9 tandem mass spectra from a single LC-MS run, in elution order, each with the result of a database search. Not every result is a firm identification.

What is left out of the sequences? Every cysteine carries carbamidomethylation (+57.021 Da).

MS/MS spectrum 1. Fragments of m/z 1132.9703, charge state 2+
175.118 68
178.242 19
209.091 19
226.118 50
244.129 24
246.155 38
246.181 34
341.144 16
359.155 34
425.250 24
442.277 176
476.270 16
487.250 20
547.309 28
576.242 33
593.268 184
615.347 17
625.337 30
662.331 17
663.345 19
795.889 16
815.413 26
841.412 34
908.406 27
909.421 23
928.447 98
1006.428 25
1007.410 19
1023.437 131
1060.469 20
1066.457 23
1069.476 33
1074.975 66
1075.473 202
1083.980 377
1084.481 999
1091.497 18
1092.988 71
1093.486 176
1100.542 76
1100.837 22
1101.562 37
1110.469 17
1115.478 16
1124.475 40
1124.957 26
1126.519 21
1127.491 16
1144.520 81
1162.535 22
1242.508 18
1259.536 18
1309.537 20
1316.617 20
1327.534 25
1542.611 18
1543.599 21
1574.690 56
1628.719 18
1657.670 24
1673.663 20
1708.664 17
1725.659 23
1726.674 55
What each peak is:
- 175.118: y1
- 246.155: y2
- 425.250: y4-NH3
- 442.277: y4
- 576.242: b5-NH3
- 593.268: b5
- 625.337: y6-H3PO4
- 841.412: y8-H3PO4
- 908.406: b8
- 1006.428: b9-NH3
- 1023.437: b9
- 1083.980: parent-H3PO4^2+
- 1110.469: b10
- 1124.475: parent-NH3^2+
- 1144.520: y11-H3PO4
- 1242.508: y11
- 1259.536: y12-H3PO4
- 1309.537: b12-NH3
- 1542.611: b14
- 1574.690: y15-H3PO4
- 1725.659: b16-H3PO4
What it could be:
  RASYDSVEDSSESENS[Phospho]PVAR, 0.90
Mods: phosphorylation on S16; Theoretical neutral mass: 2263.9230 Da; Order not fixed by the main ion series: R1-D5, S6-E8, S11-E14, N15-S16, P17-V18

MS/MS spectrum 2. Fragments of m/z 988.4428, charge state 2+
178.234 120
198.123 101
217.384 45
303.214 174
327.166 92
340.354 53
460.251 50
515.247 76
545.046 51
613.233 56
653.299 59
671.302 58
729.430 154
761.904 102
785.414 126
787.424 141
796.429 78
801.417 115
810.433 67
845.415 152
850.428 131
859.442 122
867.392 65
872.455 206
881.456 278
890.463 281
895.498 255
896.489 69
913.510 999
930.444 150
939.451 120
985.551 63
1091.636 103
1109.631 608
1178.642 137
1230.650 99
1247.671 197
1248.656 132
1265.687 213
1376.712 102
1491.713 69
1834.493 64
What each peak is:
- 303.214: y2
- 515.247: b5-H3PO4
- 729.430: y6
- 845.415: y15-H3PO4^2+
- 895.498: y8-H2O
- 896.489: y8-NH3
- 913.510: y8
- 939.451: parent-H3PO4^2+
- 1091.636: y10-H2O
- 1109.631: y10
- 1178.642: y11-H3PO4
- 1265.687: y12-H3PO4
What it could be:
  TSS[Phospho]KESS[Phospho]PVPSPTLDRK, 0.90
  TS[Phospho]SKESS[Phospho]PVPSPTLDRK, 0.05
Too few site-determining ions to place the modification firmly.
Mods: phosphorylation on S3 and phosphorylation on S7; Theoretical neutral mass: 1974.8701 Da; Order not fixed by the main ion series: T1-S7, P8-V9, P10-S11, P12-D15, R16-K17

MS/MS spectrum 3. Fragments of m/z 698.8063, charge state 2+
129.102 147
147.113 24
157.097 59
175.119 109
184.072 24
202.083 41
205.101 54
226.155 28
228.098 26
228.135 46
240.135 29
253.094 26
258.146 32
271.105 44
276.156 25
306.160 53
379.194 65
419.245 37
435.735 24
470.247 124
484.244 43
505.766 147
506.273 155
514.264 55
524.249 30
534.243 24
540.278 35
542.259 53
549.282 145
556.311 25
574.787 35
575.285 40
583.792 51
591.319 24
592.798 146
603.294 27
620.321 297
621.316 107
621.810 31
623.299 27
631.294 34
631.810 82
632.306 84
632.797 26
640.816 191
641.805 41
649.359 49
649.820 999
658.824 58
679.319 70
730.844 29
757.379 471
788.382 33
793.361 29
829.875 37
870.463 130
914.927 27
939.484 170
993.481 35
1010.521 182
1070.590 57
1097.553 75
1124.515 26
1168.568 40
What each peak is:
- 175.119: y1
- 184.072: b3-H2O
- 202.083: b3
- 271.105: b4-H2O
- 306.160: y2
- 379.194: y6^2+
- 419.245: y3
- 435.735: y7^2+
- 470.247: y8-H3PO4^2+
- 505.766: y9-H3PO4^2+
- 506.273: y4
- 542.259: b7-H3PO4
- 549.282: y10-H3PO4^2+
- 592.798: y11-H3PO4^2+
- 603.294: y5-NH3
- 620.321: y5
- 649.820: parent-H3PO4^2+
- 679.319: b8-H3PO4
- 757.379: y6
- 793.361: b9-H3PO4
- 870.463: y7
- 939.484: y8-H3PO4
- 993.481: b11-H3PO4
- 1010.521: y9-H3PO4
- 1097.553: y10-H3PO4
- 1124.515: b12-H3PO4
What it could be:
  GGSSAS[Phospho]LHNSLMR, 0.99
Mods: phosphorylation on S6; Theoretical neutral mass: 1395.5966 Da; Order not fixed by the main ion series: G1-S3, S4-S6

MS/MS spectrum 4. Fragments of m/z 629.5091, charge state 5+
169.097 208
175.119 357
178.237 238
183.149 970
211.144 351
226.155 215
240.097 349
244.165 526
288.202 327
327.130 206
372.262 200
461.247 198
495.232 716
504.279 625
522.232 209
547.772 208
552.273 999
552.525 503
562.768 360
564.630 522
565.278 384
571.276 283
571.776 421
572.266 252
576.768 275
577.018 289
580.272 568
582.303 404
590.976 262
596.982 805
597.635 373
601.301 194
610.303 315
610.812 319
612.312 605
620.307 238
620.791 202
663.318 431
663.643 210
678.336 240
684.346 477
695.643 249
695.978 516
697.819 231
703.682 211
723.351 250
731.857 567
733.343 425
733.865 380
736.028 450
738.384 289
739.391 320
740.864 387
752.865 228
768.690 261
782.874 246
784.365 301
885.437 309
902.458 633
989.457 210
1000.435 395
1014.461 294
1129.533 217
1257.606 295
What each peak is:
- 565.278: b6
- 601.301: b13-H2O^2+
- 610.303: b13^2+
- 684.346: y14-H3PO4^2+
- 697.819: y13^2+
- 731.857: b16-H2O^2+
- 733.343: y14^2+
- 740.864: b16^2+
- 782.874: y15^2+
- 989.457: y20-H2O^2+
What it could be:
  HSSPVGRPSVGSASSSVVASTSGSKEGS[Phospho]PLHK, 0.25
  HSSPVGRPSVGSASSSVVAS[Phospho]TSGSKEGSPLHK, 0.10
  HSSPVGRPSVGSASSSVVASTS[Phospho]GSKEGSPLHK, 0.05
  HSSPVGRPSVGSASSSVVASTSGS[Phospho]KEGSPLHK, 0.05
Too few site-determining ions to place the modification firmly.

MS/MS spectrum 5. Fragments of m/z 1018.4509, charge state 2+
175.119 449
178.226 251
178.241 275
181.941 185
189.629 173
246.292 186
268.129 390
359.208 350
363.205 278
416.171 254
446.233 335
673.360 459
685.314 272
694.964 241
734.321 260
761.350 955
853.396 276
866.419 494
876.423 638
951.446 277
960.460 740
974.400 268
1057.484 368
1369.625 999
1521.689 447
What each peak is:
- 175.119: y1
- 268.129: b3-H2O
- 359.208: y3
- 446.233: y4
- 673.360: y7
- 685.314: y13^2+
- 1057.484: y10
- 1369.625: y13
What it could be:
  TSPLTS[Phospho]PTNCSHGGLSPSR, 0.55
  TS[Phospho]PLTSPTNCSHGGLSPSR, 0.25
Too few site-determining ions to place the modification firmly.

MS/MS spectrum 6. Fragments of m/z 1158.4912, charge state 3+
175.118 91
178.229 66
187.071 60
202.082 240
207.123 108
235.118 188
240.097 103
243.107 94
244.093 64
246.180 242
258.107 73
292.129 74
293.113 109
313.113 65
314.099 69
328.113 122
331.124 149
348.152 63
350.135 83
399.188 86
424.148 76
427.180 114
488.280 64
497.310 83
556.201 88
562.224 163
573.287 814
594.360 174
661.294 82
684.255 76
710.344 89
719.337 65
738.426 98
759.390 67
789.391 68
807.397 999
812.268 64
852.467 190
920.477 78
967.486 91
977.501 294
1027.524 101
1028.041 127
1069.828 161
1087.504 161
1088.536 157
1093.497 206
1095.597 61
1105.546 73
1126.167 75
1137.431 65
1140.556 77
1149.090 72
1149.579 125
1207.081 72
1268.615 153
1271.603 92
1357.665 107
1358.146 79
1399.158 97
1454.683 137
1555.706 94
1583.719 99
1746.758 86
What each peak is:
- 175.118: y1
- 488.280: y4
- 738.426: y6
- 852.467: y7
- 967.486: y8
- 1027.524: y17^2+
- 1095.597: y9
- 1140.556: y19-NH3^2+
- 1149.090: y19^2+
What it could be:
  APES[Phospho]DT[Phospho]GDEDQDQERDAVFLKDNHLAIER, 0.90
Mods: phosphorylation on S4 and phosphorylation on T6; Theoretical neutral mass: 3472.4457 Da; Order not fixed by the main ion series: A1-D10, Q11-D12, Q13-L20, H24-L25, A26-E28

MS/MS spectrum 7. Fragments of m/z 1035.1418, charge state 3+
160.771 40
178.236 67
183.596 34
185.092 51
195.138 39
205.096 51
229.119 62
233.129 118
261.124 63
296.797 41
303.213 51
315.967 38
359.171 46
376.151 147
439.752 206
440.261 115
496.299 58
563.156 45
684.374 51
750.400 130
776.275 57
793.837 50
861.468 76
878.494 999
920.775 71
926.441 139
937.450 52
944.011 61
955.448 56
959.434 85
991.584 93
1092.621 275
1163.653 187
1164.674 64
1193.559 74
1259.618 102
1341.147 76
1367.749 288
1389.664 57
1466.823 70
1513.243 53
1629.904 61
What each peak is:
- 205.096: internal GF
- 229.119: b2
- 233.129: internal PY-CO
- 261.124: internal PY
- 303.213: y2
- 376.151: internal DPY
- 439.752: y7^2+
- 496.299: y8^2+
- 684.374: y12^2+
- 861.468: y7-NH3
- 878.494: y7
- 944.011: y16^2+
- 991.584: y8
- 1092.621: y9
- 1163.653: y10
- 1367.749: y12
- 1466.823: y13
- 1629.904: y14
What it could be:
  LDPYDS[Phospho]SEDDKEYVGFATLPNQVHRK, 0.30
  LDPYDSS[Phospho]EDDKEYVGFATLPNQVHRK, 0.30
  LDPY[Phospho]DSSEDDKEYVGFATLPNQVHRK, 0.25
Too few site-determining ions to place the modification firmly.

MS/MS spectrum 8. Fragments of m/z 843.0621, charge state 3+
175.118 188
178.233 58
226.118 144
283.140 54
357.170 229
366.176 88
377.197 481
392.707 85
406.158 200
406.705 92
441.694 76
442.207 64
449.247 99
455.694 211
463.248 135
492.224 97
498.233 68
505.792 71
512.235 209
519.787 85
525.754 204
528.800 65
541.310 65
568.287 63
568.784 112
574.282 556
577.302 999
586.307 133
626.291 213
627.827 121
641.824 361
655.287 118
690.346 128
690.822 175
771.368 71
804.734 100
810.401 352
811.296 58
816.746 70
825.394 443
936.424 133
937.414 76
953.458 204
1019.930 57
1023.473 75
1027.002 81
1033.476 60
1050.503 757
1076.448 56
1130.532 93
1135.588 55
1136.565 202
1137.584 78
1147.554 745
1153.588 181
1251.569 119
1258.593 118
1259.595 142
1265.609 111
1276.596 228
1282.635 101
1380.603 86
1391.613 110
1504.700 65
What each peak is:
- 175.118: y1
- 226.118: internal PQ
- 283.140: internal PQG
- 357.170: b6-H3PO4^2+
- 377.197: y3
- 406.158: b6^2+
- 406.705: b7-H3PO4^2+
- 442.207: b4-H3PO4
- 455.694: b7^2+
- 463.248: b8-H3PO4^2+
- 492.224: y4
- 512.235: b8^2+
- 519.787: b9-H3PO4^2+
- 525.754: y9^2+
- 568.784: b9^2+
- 574.282: y10^2+
- 577.302: b10-H3PO4^2+
- 626.291: b10^2+
- 641.824: b11-H3PO4^2+
- 655.287: y5
- 690.346: b12-H3PO4^2+
- 690.822: b11^2+
- 810.401: parent-H3PO4^3+
- 811.296: b6
- 825.394: y7
- 936.424: y8-NH3
- 953.458: y8
- 1023.473: b8
- 1027.002: b18-H3PO4^2+
- 1033.476: y9-NH3
- 1050.503: y9
- 1130.532: y10-NH3
- 1147.554: y10
- 1153.588: b10-H3PO4
- 1251.569: b10
- 1258.593: y11-H2O
- 1259.595: y11-H2O 13C
- 1276.596: y11
- 1282.635: b11-H3PO4
- 1380.603: b11
- 1391.613: y12
- 1504.700: y13
What it could be:
  SRS[Phospho]ERDVLLDEPPQGLYDAMR, 0.60
  S[Phospho]RSERDVLLDEPPQGLYDAMR, 0.40
Too few site-determining ions to place the modification firmly.

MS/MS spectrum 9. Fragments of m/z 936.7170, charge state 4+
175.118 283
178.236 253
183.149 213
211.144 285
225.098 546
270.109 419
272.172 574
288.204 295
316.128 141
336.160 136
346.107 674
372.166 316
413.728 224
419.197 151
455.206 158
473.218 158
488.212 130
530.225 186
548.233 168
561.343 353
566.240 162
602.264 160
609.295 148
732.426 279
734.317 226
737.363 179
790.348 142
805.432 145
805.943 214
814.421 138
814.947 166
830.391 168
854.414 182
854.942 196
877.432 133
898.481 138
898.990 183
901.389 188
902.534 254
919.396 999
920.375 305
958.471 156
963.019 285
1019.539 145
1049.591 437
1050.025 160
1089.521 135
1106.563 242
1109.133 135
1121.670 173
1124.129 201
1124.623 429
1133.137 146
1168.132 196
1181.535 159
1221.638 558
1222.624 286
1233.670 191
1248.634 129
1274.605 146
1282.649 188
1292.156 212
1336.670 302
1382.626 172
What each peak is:
- 175.118: y1
- 225.098: b2
- 272.172: y2
- 561.343: y10^2+
- 609.295: b6
- 805.432: y16-H3PO4^2+
- 854.414: y16^2+
- 898.481: y18-H3PO4^2+
- 898.990: y18-H3PO4^2+ 13C
- 1121.670: y10
- 1124.129: y22-H3PO4^2+
- 1124.623: y22-H3PO4^2+ 13C
- 1181.535: b11
- 1382.626: b13-NH3
What it could be:
  SHPSLSTTNQQMSPIIQSVGSTSSS[Phospho]PALLGIREPR, 0.25
  SHPSLSTTNQQMSPIIQSVGS[Phospho]TSSSPALLGIREPR, 0.20
  SHPSLSTTNQQMSPIIQSVGSTS[Phospho]SSPALLGIREPR, 0.15
  SHPSLSTTNQQMSPIIQSVGST[Phospho]SSSPALLGIREPR, 0.10
Too few site-determining ions to place the modification firmly.

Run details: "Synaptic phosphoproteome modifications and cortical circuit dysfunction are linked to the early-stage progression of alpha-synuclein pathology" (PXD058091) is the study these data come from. Sampled organism(s): Mus musculus. Conditions of this sample: strain: C57; material: sensorimotor cortex homogenate; treatment: alpha-synuclein preformed fibrils; time: 3 months post-injection; extract: phosphopeptide enrichment (PolyMAC). Enzyme: trypsin. Fragment spectra were generated by HCD and measured on Orbitrap Fusion Lumos.